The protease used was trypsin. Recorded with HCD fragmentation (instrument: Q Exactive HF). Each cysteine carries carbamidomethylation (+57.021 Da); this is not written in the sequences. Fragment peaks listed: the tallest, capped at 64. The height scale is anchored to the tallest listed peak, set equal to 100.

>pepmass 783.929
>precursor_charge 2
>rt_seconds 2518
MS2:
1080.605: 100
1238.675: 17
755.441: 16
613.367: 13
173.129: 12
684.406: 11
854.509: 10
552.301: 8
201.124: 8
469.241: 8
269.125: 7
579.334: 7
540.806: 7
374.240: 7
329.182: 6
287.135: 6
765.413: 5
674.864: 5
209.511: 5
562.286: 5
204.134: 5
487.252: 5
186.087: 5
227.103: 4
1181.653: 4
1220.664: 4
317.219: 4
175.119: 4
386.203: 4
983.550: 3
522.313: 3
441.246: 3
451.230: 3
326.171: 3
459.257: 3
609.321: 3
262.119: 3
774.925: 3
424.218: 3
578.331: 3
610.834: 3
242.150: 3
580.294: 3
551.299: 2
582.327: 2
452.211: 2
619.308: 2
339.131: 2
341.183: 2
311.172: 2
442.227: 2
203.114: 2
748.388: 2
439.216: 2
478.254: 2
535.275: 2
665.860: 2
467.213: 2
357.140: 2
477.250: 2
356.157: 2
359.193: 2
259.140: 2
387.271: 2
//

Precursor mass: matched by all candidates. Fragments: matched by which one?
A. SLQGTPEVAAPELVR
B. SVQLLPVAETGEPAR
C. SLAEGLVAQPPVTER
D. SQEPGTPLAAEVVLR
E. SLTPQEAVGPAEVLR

Option: A; peptide: SLQGTPEVAAPELVR. The b and y ions that match come to 15 for A, 1 for B, 2 for C, 2 for D and 4 for E.

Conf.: very high, 99%
Annotation: 173.129 is a2, 175.119 is y1, 186.087 is QG internal, 201.124 is b2, 227.103 is PE internal, 242.150 is LQ internal, 269.125 is QGT-H2O internal, 287.135 is QGT internal, 311.172 is b3-H2O, 326.171 is PEV internal, 329.182 is b3, 386.203 is b4, 387.271 is y3, 459.257 is a5, 469.241 is b5-H2O, 487.252 is b5, 540.806 is y10^2, 582.327 is y11-H2O^2, 610.834 is y12-H2O^2, 613.367 is y5, 674.864 is y13-H2O^2, 684.406 is y6, 755.441 is y7, 774.925 is prec-H2O^2, 854.509 is y8, 983.550 is y9, 1080.605 is y10, 1181.653 is y11, 1220.664 is y12-H2O, 1238.675 is y12